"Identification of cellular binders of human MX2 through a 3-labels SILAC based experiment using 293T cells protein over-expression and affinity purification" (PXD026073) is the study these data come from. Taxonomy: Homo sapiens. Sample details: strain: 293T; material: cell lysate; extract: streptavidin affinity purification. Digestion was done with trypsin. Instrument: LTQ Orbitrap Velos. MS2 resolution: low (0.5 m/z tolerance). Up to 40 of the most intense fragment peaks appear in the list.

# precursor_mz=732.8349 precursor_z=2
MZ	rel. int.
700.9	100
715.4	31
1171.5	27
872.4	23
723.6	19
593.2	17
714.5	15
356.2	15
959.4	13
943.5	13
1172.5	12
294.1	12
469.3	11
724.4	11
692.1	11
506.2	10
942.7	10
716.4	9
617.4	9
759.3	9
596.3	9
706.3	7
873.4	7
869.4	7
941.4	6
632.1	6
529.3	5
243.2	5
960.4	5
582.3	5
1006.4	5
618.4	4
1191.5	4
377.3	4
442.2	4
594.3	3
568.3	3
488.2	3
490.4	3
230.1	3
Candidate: IC[Carbamidomethyl]ANHYISPDM[Oxidation]K
Assignment confidence: confident
Could also be: n/a
Elemental formula: C62H97N17O20S2
Share of listed intensity explained: 43%
Protein's organism: Homo sapiens
Neutral mass: 1463.655 Da
Marked peaks:
294.1,y2 +M[Oxidation]K
506.2,y4 +PD
593.2,y5 +S
706.3,y6 +I
869.4,y7 +Y
1006.4,y8 +H
1191.5,y10 +AN
596.3,b5
759.3,b6 +Y
872.4,b7 +I
959.4,b8 +S
1171.5,b10 +PD
488.2,y4-18
442.2,b4-17
941.4,b8-18
568.3,a5
723.6,parent-18^2
594.3,y5 M+1
873.4,b7 M+1
960.4,b8 M+1
1172.5,b10 M+1